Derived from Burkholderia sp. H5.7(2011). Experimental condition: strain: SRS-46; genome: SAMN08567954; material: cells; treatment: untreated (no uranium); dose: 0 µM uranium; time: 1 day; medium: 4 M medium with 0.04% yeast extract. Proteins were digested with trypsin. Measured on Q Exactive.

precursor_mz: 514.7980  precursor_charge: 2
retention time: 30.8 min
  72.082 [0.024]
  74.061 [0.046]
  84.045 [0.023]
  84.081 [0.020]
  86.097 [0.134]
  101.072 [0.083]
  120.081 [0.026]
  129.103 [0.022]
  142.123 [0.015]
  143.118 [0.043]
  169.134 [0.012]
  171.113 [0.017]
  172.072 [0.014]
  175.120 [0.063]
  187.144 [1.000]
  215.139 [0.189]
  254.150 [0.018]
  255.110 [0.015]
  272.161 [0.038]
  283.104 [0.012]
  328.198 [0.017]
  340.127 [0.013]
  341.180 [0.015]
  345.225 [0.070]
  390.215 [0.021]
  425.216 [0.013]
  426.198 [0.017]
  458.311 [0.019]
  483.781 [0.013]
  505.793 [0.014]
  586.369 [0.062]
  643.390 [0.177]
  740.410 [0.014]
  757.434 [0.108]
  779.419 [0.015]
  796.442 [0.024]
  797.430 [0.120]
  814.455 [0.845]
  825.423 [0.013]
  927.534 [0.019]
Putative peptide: TLGNGAGIGLR (confidence 0.99)
Modified residues: none; Formula: C43H77N15O14; Monoisotopic mass: 1027.5774 Da; Error: +3.9 ppm; Intensity explained: 89%; Backbone bonds with an ion: 8 of 10; Precursor neutral mass: 1027.581 Da
Marked peaks: 175.120 is y1, 345.225 is y3, 458.311 is y4, 586.369 is y6, 643.390 is y7, 757.434 is y8, 814.455 is y9, 927.534 is y10, 215.139 is b2, 272.161 is b3, 328.198 is y3-NH3, 740.410 is y8-NH3, 797.430 is y9-NH3, 254.150 is b3-H2O, 425.216 is b5-H2O, 426.198 is b5-NH3, 74.061 is a1, 187.144 is a2, 505.793 is precursor-H2O^2+, 143.118 is LG-CO internal, 171.113 is LG internal, 172.072 is GN internal, 86.097 is Imm-L/I